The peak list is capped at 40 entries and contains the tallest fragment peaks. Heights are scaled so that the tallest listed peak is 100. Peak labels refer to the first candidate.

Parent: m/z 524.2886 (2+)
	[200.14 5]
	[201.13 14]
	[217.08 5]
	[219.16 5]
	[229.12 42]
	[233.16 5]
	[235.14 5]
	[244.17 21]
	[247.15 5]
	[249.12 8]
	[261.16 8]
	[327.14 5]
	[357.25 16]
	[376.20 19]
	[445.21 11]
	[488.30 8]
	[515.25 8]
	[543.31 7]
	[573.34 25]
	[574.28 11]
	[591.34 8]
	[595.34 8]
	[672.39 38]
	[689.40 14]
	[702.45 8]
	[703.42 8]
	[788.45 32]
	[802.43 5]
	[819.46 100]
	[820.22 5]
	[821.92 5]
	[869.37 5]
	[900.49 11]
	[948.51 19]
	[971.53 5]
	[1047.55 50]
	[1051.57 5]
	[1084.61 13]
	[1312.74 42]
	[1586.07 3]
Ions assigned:
mz,ion
201.13,a2
217.08,internal-SE
229.12,b2
235.14,y4-NH3 2+
244.17,y2
247.15,internal-FV
357.25,y3
376.20,b3
573.34,y5
672.39,y6
802.43,y7-NH3
819.46,y7
948.51,y8
Top candidate: VEFVSELPK
Confidence: 0.99
Lower-ranked matches: n/a
Mods: none
Molecular formula: C49H78N10O15
Precursor mass error: -2.1 ppm

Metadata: The peptides come from proteins digested with trypsin.